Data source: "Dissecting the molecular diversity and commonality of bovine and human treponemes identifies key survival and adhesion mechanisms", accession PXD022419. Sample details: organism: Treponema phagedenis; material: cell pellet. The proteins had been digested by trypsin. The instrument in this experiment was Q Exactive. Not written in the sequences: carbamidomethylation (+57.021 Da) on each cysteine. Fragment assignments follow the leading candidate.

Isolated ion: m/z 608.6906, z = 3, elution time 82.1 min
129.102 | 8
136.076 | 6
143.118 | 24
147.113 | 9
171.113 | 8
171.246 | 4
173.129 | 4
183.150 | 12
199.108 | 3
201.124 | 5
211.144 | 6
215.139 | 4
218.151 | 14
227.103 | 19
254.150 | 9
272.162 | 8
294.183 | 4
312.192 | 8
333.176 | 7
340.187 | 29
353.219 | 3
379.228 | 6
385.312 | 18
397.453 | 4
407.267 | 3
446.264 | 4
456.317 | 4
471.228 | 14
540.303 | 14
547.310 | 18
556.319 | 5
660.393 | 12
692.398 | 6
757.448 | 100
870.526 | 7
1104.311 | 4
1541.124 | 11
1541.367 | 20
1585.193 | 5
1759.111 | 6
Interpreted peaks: 147.11 = y1 +K, 218.15 = y2 +A, 333.18 = y3 +D, 446.26 = y4 +I, 547.31 = y5 +T, 660.39 = y6 +L, 757.45 = y7 +P, 379.23 = y7++, 870.53 = y8 +I, 171.11 = b2 +GI, 272.16 = b3 +T, 129.10 = y1-H2O, 201.12 = y2-NH3, 254.15 = b3-H2O, 353.22 = b4-H2O, 692.40 = b7-H2O, 143.12 = a2, 183.15 = internal-LP-CO, 199.11 = internal-PE-CO, 211.14 = internal-LP, 215.14 = internal-IT, 227.10 = internal-PE, 294.18 = internal-PLT-H2O, 312.19 = internal-PLT, 340.19 = internal-LPE, 471.23 = internal-PEIM, 540.30 = internal-PLTID
Call: GITVLPEIMIPLTIDAK (prob. 99%)
PTMs: none
Molecular formula: C84H146N18O24S
Mass error: +1.2 ppm
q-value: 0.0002
Protein match: Pyruvate, phosphate dikinase (ppdK, A0A0B7GVS2)
Position in protein: 713-729
Stretches of unproven order: G1-I2, V4-M9